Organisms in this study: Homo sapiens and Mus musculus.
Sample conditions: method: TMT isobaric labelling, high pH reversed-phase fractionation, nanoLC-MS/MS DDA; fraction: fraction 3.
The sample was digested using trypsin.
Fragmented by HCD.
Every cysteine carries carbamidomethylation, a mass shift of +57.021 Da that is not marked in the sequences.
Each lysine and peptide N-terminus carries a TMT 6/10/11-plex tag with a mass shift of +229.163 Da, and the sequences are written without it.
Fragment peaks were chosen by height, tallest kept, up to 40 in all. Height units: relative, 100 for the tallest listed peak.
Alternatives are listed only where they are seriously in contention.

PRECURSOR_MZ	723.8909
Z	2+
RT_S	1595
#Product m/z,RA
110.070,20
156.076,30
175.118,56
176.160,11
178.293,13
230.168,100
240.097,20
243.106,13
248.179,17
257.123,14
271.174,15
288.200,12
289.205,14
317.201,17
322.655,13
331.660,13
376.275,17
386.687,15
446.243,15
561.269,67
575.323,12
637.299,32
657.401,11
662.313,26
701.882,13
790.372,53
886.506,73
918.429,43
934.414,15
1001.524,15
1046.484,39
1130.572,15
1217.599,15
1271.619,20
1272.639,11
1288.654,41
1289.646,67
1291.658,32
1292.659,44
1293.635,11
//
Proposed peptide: SEDTQQQIIR (99%)
Formula: C57[13C]4H104N17[15N]O22
Calculated mass: 1445.7677 Da
Explained intensity: 55%
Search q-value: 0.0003
Neutral mass: 1445.767 Da
Termini: one end was not made by the enzyme
Fragment ions:
230.168,cleaved tag
886.506,y7
561.269,b3
175.118,y1
790.372,b5
918.429,b6
1046.484,b7
662.313,b4
317.201,b1
271.174,y2-NH3
1001.524,y8
446.243,b2
1130.572,y9
257.123,int(QQ)
289.205,a1
288.200,y2
657.401,y5
1272.639,b9